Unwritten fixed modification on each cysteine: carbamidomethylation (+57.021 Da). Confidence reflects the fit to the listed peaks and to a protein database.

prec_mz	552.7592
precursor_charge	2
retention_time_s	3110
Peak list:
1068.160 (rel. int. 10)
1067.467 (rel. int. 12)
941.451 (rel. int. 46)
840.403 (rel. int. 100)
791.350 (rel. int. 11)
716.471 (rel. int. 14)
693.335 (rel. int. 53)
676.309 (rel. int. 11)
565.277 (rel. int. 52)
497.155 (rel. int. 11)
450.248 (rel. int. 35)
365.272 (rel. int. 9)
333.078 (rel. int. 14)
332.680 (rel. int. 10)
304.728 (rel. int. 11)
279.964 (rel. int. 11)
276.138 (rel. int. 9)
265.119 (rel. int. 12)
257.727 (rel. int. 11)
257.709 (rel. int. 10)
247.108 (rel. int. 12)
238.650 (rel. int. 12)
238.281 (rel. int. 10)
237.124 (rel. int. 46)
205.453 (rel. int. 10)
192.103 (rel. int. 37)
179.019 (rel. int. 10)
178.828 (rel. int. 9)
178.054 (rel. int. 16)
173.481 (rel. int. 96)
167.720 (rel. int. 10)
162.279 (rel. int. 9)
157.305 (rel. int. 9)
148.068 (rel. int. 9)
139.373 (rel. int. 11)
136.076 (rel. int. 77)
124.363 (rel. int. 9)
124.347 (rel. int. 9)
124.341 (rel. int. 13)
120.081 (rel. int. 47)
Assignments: y4 = 450.248 | y5 = 565.277 | y6 = 693.335 | y7 = 840.403 | y8 = 941.451 | b2 = 265.119 | y6-NH3 = 676.309 | b2-H2O = 247.108 | a2 = 237.124 | Imm-F = 120.081 | Imm-Y = 136.076
Top hit: YTFQDFAGR (prob. 99%)
Modified residues: none
Molecular formula: C51H69N13O15
Matched intensity: 54%
Bonds covered: 5 of 8
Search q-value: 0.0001
Protein: Transposase, putative (DVU_0584, Q72EJ4)
Location: 77-85
Protein's organism: Nitratidesulfovibrio vulgaris
Precursor neutral mass: 1103.504 Da
Residues the ladder does not order: F6-R9

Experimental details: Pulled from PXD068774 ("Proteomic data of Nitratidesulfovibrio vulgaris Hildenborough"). Organism: Nitratidesulfovibrio vulgaris str. Hildenborough. Sample conditions: strain: Hildenborough DSM 644; material: whole cell pellet; treatment: no sulfamethoxazole; dose: 0 µM; medium: hydrogen, acetate, sulfate; time: day 31, late stationary phase; extract: tryptic digest of crude extract. The protease used was trypsin. Spectra were acquired by HCD fragmentation; the instrument was Orbitrap Fusion.